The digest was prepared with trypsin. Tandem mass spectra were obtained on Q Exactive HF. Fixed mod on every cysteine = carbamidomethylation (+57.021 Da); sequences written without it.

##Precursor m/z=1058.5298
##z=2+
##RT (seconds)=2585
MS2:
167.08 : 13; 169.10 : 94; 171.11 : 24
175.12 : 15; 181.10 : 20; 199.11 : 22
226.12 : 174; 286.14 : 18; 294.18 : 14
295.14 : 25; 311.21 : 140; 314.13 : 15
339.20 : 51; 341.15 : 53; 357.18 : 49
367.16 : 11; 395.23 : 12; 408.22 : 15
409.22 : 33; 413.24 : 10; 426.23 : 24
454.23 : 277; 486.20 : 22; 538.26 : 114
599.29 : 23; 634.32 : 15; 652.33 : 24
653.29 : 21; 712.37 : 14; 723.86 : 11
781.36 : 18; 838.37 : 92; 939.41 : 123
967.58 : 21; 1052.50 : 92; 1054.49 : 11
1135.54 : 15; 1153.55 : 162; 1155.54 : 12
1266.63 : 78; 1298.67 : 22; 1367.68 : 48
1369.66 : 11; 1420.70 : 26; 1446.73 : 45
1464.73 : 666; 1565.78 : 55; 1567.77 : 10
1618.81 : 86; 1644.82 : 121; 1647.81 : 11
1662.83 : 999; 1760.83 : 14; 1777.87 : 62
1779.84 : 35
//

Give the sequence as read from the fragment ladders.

Given a precursor m/z of 1058.5298 and a charge of 2+, the neutral mass equals 2115.045 Da.

y ions in order from the C-terminus, measured from water plus a proton (19.018):
y1 175.12: +156.10 = R
y3 409.22: +234.10 = a mass that would fit A + Y, or F + S, or H + P
y4 538.26: +129.04 = E
y5 653.29: +115.03 = D
y7 838.37: +185.08 = a mass that would fit A + N, or G + Q
y8 939.41: +101.04 = T
y9 1052.50: +113.09 = L/I
y10 1153.55: +101.05 = T
y11 1266.63: +113.08 = L/I
y12 1367.68: +101.05 = T
y13 1464.73: +97.05 = P
y14 1565.78: +101.05 = T
y15 1662.83: +97.05 = P
y16 1777.87: +115.04 = D
Spacing between the final y ion and MH+: 338.18 = residues not identified by this step

b ions, from the N-terminus, starting at a proton (1.007):
b2 169.10: +168.09 = a mass that would fit A + P
b3 226.12: +57.02 = G
b4 339.20: +113.08 = L/I
b5 454.23: +115.03 = D
b7 652.33: +198.10 = a mass that would fit P + T

Result: (168.09 Da)GLDPTPTLTLT(185.08 Da)DE(234.10 Da)R, incomplete where a mass is shown. Mass does not tell L from I, so L stands for either.

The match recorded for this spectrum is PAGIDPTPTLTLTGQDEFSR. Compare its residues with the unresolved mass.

Gap 168.09 -> PA (168.090)
Gap 185.08 -> GQ (185.080)
Gap 234.10 -> FS (234.100)
The peptide's calculated mass is 2115.048 Da.

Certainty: very high
Fragment ions:
169.10 b2+
171.11 int GI
175.12 y1+
181.10 int PT-H2O
199.11 int PT
226.12 b3+
286.14 int GID
311.21 a4+
314.13 int DPT
339.20 b4+
357.18 int AGID
409.22 y3+
413.24 int TPTL
426.23 a5+
454.23 b5+
538.26 y4+
634.32 b7-H2O+
652.33 b7+
653.29 y5+
723.86 y13-H2O++
838.37 y7+
939.41 y8+
1052.50 y9+
1135.54 y10-H2O+
1153.55 y10+
1266.63 y11+
1367.68 y12+
1464.73 y13+
1565.78 y14+
1644.82 y15-H2O+
1662.83 y15+
1760.83 y16-NH3+
1777.87 y16+